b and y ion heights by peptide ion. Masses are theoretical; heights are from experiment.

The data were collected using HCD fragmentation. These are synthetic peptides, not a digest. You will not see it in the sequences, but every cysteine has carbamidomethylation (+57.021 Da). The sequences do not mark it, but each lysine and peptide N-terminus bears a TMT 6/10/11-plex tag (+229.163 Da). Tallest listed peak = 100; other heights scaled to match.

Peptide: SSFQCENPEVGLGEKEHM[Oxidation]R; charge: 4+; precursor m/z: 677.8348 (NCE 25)
[1082.477, 24] = b7
[1015.485, 6] = y15^2
[968.435, 20] = b6
[935.470, 10] = y14^2
[870.949, 27] = y13^2
[839.392, 11] = b5
[813.927, 100] = y12^2
[765.401, 14] = y11^2
[700.880, 30] = y10^2
[679.361, 38] = b4
[651.345, 35] = y9^2
[580.968, 7] = y13^3
[566.293, 7] = y7^2
[551.303, 16] = b3
[542.954, 50] = y12^3
[404.234, 3] = b2
[175.119, 6] = y1

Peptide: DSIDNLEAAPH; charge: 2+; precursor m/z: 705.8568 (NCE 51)
[1016.510, 4] = b7
[887.467, 4] = b6
[774.383, 38] = b5
[660.340, 48] = b4
[545.313, 12] = b3
[432.229, 26] = b2
[345.197, 24] = b1
[253.130, 19] = y2
[156.077, 100] = y1

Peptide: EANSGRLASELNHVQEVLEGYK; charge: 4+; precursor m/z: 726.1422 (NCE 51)
[1244.643, 6] = b10
[838.487, 7] = y5
[804.918, 5] = b13^2
[736.389, 100] = b12^2
[725.403, 16] = y4
[688.346, 10] = b5
[679.367, 29] = b11^2
[631.325, 8] = b4
[622.825, 76] = b10^2
[596.361, 29] = y3
[558.304, 8] = b9^2
[544.293, 10] = b3
[539.339, 13] = y2
[514.788, 5] = b8^2
[430.250, 8] = b2
[422.727, 10] = b6^2
[376.276, 38] = y1
[359.213, 19] = b1

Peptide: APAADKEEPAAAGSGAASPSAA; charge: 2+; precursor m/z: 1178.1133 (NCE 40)
[1509.831, 8] = b11
[1438.794, 12] = b10
[1270.704, 30] = b8
[1141.662, 21] = b7
[1012.619, 13] = b6
[962.512, 18] = b17^2
[926.994, 33] = b16^2
[891.475, 46] = b15^2
[862.965, 20] = b14^2
[819.449, 23] = b13^2
[790.938, 28] = b12^2
[755.419, 53] = b11^2
[655.361, 69] = b5
[540.334, 15] = b4
[469.297, 17] = b3
[432.209, 16] = y5
[398.260, 7] = b2
[345.177, 65] = y4
[301.207, 100] = b1
[248.124, 19] = y3
[161.092, 7] = y2

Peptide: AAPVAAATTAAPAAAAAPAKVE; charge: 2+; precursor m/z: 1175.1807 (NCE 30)
[1568.885, 10] = y15
[1506.848, 10] = b16
[1467.837, 8] = y14
[1435.811, 9] = b15
[1366.789, 13] = y13
[1364.774, 8] = b14
[1295.752, 16] = y12
[1224.715, 67] = y11
[1125.646, 64] = b11
[1101.654, 35] = b21^2
[1054.609, 30] = b10
[1052.120, 40] = b20^2
[985.588, 13] = y8
[983.572, 15] = b9
[914.551, 16] = y7
[882.525, 16] = b8
[843.514, 23] = y6
[781.477, 33] = b7
[772.477, 100] = y5
[710.440, 41] = b6
[639.403, 27] = b5
[604.387, 15] = y3
[568.366, 26] = b4
[372.244, 50] = b2
[301.207, 19] = b1

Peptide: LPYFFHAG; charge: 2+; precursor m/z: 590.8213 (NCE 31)
[897.507, 100] = b5
[838.388, 7] = y7
[750.439, 56] = b4
[603.370, 19] = b3
[578.272, 2] = y5
[553.305, 27] = b7^2
[517.787, 60] = b6^2
[440.307, 1] = b2
[431.204, 5] = y4
[343.254, 33] = b1
[284.135, 38] = y3